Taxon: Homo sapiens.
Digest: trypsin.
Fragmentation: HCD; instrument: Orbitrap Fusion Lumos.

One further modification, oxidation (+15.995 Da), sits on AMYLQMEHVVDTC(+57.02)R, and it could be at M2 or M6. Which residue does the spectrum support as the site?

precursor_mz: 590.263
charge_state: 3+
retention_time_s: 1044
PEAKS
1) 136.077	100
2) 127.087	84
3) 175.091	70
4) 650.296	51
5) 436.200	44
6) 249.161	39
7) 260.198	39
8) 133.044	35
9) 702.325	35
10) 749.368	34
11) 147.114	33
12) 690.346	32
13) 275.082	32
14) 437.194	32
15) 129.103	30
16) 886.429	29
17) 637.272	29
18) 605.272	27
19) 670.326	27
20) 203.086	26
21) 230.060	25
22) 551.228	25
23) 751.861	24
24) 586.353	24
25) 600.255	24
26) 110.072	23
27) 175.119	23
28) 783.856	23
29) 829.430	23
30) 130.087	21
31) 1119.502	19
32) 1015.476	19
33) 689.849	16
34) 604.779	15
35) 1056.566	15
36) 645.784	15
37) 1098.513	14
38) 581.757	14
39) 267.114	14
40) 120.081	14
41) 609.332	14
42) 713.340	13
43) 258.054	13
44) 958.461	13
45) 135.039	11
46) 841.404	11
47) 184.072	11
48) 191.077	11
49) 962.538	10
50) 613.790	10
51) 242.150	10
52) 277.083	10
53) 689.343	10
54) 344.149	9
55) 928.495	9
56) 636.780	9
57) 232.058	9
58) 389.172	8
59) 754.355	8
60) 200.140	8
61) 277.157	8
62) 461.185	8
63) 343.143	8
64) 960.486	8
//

The peptide is AMYLQM(+15.99)EHVVDTC(+57.02)R, with the modification on M6. b2 at 203.086, y11^2 at 702.325 and y12^2 at 783.856 can be matched with the modification on M6, but not with it on M2.

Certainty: secure, 99%
Annotation: imm. H = 110.072, imm. C(cam) = 133.044, imm. Y = 136.077, a2 = 175.091, y1 = 175.119, b2 = 203.086, internal LQ = 242.150, internal YL-CO = 249.161, y4-H2O^2 = 267.114, internal YL = 277.157, y3 = 436.200, y4 = 551.228, y9^2 = 581.757, y10-CH4SO^2 = 613.790, y10-H2O^2 = 636.780, y10-NH3^2 = 637.272, y10^2 = 645.784, y5 = 650.296, y11-CH4SO^2 = 670.326, y11^2 = 702.325, y6 = 749.368, y12-CH4SO^2 = 751.861, y12^2 = 783.856, y7 = 886.429, y8 = 1015.476, b9 = 1119.502